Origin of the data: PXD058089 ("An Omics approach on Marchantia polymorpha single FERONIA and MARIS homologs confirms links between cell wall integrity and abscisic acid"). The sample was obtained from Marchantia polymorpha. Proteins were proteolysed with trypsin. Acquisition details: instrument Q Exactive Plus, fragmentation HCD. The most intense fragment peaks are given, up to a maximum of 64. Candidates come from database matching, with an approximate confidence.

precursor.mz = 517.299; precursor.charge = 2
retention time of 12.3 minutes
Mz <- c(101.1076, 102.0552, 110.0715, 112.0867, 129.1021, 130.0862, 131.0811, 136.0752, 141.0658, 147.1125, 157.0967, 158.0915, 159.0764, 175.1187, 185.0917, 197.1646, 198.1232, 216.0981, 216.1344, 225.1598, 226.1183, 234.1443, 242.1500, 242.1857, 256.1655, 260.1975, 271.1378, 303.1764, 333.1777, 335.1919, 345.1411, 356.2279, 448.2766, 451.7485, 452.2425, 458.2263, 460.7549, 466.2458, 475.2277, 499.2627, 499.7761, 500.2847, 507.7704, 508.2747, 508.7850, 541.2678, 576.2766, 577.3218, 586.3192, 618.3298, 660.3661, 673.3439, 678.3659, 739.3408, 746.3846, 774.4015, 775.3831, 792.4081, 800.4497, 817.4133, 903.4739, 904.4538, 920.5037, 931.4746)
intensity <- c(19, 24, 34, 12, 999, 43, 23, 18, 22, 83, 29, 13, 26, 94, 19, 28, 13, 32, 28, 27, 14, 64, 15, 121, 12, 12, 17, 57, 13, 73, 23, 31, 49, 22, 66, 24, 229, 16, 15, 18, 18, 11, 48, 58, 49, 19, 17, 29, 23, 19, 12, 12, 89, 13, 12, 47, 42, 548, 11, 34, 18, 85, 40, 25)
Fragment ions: 101.1076 -> imm(K), 102.0552 -> imm(E), 129.1021 -> y1-H2O, 130.0862 -> y1-NH3, 147.1125 -> y1, 216.0981 -> int NT, 216.1344 -> y2-H2O, 225.1598 -> b2-NH3, 234.1443 -> y2, 242.1857 -> b2, 335.1919 -> y3, 345.1411 -> int NTE, 356.2279 -> b3, 448.2766 -> y4, 451.7485 -> y8-H2O²⁺, 452.2425 -> y8-NH3²⁺, 458.2263 -> int NTEL, 460.7549 -> y8²⁺, 508.7850 -> prec-NH3²⁺, 577.3218 -> y5, 586.3192 -> b5, 678.3659 -> y6, 774.4015 -> y7-H2O, 775.3831 -> y7-NH3, 792.4081 -> y7, 800.4497 -> b7, 903.4739 -> y8-NH3, 920.5037 -> y8
Match: LKNTELTSK, 0.99
Modifications: none | Molecular formula: C44H80N12O16 | Share of listed intensity explained: 76% | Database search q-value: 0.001 | Order not fixed by the main ion series: none